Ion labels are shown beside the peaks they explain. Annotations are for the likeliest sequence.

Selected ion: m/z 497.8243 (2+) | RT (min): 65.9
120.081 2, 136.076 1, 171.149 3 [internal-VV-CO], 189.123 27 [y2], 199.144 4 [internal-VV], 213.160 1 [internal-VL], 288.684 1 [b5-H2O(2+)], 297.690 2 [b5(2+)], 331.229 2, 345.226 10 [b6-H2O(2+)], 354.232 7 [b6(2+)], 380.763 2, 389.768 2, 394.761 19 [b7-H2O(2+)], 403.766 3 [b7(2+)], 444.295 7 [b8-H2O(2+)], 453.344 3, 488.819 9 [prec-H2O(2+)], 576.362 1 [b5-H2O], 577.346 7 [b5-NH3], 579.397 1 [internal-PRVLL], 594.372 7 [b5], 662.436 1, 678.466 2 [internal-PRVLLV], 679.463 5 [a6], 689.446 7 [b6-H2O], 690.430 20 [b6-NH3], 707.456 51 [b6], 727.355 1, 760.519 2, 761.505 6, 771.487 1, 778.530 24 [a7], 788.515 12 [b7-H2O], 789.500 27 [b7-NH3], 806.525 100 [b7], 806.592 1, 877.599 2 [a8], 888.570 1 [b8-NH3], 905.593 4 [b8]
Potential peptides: {"QPRVLLVVA": "99%"}
Modifications: none | Molecular formula: C46H83N13O11 | Calculated mass: 993.6335 Da | Error: +0.5 ppm | Observed mass: 993.634 Da | Order not fixed by the main ion series: Q1-L5

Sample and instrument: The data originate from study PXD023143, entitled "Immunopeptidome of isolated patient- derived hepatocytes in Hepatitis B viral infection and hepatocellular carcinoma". The biological material was derived from Homo sapiens. The sample: extract: HLA-I bound peptides (immunoprecipitation). The peptides were analyzed without enzymatic digestion. These are HCD spectra acquired on Orbitrap Fusion Lumos.